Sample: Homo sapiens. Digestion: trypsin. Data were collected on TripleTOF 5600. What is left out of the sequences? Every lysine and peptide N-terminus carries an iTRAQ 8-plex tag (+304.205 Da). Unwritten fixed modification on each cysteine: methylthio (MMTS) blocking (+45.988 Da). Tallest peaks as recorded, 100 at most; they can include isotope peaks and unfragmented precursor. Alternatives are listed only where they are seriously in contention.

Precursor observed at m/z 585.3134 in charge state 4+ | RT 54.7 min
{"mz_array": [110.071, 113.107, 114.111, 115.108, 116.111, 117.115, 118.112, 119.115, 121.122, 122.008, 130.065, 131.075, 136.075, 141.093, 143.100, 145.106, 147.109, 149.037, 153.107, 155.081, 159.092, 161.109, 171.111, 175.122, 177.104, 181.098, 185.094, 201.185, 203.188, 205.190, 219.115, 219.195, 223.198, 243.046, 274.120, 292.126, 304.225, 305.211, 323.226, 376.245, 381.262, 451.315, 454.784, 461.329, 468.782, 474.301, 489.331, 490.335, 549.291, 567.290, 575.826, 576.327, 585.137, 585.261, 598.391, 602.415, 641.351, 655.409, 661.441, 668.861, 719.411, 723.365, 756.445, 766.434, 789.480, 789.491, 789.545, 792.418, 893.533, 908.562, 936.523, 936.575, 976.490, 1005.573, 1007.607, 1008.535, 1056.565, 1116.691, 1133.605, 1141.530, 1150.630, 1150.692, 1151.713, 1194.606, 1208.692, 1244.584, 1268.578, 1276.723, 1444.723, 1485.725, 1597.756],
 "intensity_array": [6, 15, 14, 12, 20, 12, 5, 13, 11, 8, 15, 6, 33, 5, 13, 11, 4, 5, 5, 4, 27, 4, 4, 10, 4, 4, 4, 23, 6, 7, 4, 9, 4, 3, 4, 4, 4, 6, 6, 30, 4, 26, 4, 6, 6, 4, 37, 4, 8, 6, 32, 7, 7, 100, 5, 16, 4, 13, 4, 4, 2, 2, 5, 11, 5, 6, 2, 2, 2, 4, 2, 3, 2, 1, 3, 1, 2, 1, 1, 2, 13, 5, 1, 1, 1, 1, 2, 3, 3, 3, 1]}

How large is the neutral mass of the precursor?
By the relation M = (m/z − 1.00728) × 4, M is 2337.224 Da.

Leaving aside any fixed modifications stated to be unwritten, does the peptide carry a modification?
None to report.

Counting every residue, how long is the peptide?
It contains 14 residues.

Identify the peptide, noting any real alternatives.
RSIQFVDWCPTGFK - very high, 99%

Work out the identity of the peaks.
451.315	y1+
598.391	y2+
655.409	y3+
756.445	y4+
661.441	b3+
789.491	b4+
936.575	b5+
468.782	b5++
1150.630	b7+
575.826	b7++
668.861	b8++
1485.725	b9+
1133.605	b7-NH3+
908.562	a5+
159.092	immonium W
305.211	tag ion
113.107	reporter ion
114.111	reporter ion
115.108	reporter ion
116.111	reporter ion
117.115	reporter ion
118.112	reporter ion
119.115	reporter ion
121.122	reporter ion
576.327	b7++ iso1

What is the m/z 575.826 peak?
m/z 575.826 is labelled b7++, which refers to the first 7 residues (RSIQFVD), charge 2+.

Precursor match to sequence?
Calculated m/z: 585.3129; error: +0.9 ppm.

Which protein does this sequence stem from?
Tubulin alpha-1B chain (TUBA1B, P68363), residues 339 to 352; it is shared, with other genes numbering 1.